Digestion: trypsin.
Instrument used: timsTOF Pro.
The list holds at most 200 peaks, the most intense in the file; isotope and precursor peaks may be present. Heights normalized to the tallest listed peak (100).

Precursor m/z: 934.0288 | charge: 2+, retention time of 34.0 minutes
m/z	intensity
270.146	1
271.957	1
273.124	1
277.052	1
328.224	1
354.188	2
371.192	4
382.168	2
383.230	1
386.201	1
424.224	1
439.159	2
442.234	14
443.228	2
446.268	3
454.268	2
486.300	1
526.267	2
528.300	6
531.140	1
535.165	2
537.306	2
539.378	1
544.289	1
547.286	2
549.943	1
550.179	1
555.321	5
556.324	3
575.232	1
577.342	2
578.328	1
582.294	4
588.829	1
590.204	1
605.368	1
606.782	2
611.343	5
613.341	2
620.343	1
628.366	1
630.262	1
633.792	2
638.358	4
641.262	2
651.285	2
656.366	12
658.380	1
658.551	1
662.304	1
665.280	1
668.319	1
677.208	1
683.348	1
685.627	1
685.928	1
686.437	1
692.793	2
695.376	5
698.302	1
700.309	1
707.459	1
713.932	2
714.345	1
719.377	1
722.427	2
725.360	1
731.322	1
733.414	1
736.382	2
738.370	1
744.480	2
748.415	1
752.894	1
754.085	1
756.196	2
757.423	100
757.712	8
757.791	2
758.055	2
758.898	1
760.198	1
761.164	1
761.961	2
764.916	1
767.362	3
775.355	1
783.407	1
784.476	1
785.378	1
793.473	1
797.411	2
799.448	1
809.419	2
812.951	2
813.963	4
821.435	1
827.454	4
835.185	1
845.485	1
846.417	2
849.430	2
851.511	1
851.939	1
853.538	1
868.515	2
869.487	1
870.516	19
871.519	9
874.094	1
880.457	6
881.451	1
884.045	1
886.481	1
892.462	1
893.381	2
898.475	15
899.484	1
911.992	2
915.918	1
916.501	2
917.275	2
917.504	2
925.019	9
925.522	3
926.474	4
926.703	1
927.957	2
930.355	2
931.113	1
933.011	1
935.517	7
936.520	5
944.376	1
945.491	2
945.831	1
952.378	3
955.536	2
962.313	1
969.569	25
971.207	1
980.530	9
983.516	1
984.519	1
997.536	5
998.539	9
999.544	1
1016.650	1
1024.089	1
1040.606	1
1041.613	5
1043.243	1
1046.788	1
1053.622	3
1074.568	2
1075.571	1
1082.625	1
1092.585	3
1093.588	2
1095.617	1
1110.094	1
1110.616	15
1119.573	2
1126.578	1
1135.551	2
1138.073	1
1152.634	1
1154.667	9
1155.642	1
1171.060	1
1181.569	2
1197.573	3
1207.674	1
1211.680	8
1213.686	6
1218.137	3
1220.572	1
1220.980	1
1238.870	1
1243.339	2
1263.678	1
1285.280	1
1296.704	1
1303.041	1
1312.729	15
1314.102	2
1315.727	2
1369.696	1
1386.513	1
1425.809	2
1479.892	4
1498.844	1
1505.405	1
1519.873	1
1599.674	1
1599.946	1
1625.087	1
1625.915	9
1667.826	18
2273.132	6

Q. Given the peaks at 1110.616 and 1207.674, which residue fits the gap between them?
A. They sit 97.058 apart, and that matches proline (P) (residue mass 97.053).

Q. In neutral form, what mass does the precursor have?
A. Mass (neutral) 1866.043 Da, computed as (m/z − 1.00728) × 2.

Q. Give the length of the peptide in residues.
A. It contains 18 residues.

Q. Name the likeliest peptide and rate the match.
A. EIQALTGNAVIPLTGDVR (99%)

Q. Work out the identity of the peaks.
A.
371.192 → b3
424.224 → b4-18
442.234 → b4
537.306 → b5-18
547.286 → y5
555.321 → b5
556.324 → b5 isotope
628.366 → a6
638.358 → b6-18
656.366 → b6
695.376 → b7-18
757.423 → y7
809.419 → b8-18
812.951 → y16^2+
869.487 → y17^2+
870.516 → y8
871.519 → y8 isotope
880.457 → b9-18
898.475 → b9
899.484 → b9 isotope
925.019 → p-18^2+
925.522 → p-18^2+ isotope
969.569 → y9
997.536 → b10
1040.606 → y10
1082.625 → a11
1092.585 → b11-18
1093.588 → b11-18 isotope
1110.616 → b11
1154.667 → y11
1207.674 → b12
1211.680 → y12
1312.729 → y13
1425.809 → y14

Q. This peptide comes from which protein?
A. Endoglucanase A (AM588_10004149, A0A0W8DBE3), residues 86 to 103; number of other genes with the same peptide: 3.

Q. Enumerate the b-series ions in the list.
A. b3, b4, b5, b6, b9, b10, b11 and b12.